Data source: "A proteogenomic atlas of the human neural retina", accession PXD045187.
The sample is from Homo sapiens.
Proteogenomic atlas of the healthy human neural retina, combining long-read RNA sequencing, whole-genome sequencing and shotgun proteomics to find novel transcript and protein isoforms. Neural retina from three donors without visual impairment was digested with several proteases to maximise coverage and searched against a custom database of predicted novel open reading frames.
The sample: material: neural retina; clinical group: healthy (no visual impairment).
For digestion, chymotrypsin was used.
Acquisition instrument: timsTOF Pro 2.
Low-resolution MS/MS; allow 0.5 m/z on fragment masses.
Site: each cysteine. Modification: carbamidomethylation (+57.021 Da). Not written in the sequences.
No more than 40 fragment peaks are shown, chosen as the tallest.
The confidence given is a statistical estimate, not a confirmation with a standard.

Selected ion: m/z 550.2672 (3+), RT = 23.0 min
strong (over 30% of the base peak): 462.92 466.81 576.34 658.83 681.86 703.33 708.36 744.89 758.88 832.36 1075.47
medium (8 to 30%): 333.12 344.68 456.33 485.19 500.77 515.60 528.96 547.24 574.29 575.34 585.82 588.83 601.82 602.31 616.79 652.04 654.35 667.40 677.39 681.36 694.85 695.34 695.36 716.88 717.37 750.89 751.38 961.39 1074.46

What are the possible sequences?
  KCGDLEEELKNVTN [near certain]

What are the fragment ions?
333.12: y_3
575.34: y_5
344.68: y_6^2
1075.47: y_9
574.29: b_5
703.33: b_6
832.36: b_7
961.39: b_8
1074.46: b_9
601.82: b_10^2
658.83: b_11^2
708.36: b_12^2
758.88: b_13^2
585.82: y_10-H2O^2
528.96: b_9-H2O^2

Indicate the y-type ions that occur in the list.
y3, y5, y6 and y9.

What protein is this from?
Tropomyosin alpha-4 chain (TPM4, P67936), residues 153 to 166.

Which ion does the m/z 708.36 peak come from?
m/z 708.36 represents b_12^2, namely the first 12 residues (KCGDLEEELKNV), charge 2+.